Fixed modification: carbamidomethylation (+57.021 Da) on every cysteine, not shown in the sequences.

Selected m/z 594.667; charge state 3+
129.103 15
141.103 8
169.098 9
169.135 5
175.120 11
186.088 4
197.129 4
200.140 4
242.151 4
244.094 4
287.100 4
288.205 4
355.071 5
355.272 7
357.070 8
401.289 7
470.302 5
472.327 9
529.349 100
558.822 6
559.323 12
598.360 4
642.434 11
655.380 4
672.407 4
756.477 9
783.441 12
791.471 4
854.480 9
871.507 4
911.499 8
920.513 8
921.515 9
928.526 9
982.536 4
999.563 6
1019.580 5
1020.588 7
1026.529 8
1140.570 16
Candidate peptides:
  KLLDQGQAGDNIGALIR | moderate
  KLLDQGQAGDNIGALLR | very weak
The I/L forms fit the peaks equally well.
Observed mass: 1780.979 Da
Marked peaks (best match): 169.135 (b3-H2O^2+), 175.120 (y1), 186.088 (internal-QG), 242.151 (internal-IGA), 244.094 (internal-DQ), 287.100 (internal-GDN), 288.205 (y2), 355.272 (b3), 401.289 (y3), 470.302 (b4), 472.327 (y4), 529.349 (y5), 598.360 (b5), 642.434 (y6), 655.380 (b6), 756.477 (y7), 783.441 (b7), 854.480 (b8), 871.507 (y8), 911.499 (b9), 928.526 (y9), 982.536 (y10-NH3), 999.563 (y10), 1026.529 (b10), 1140.570 (b11)

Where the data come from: Digestion was done with trypsin. Instrument for these spectra: Q Exactive.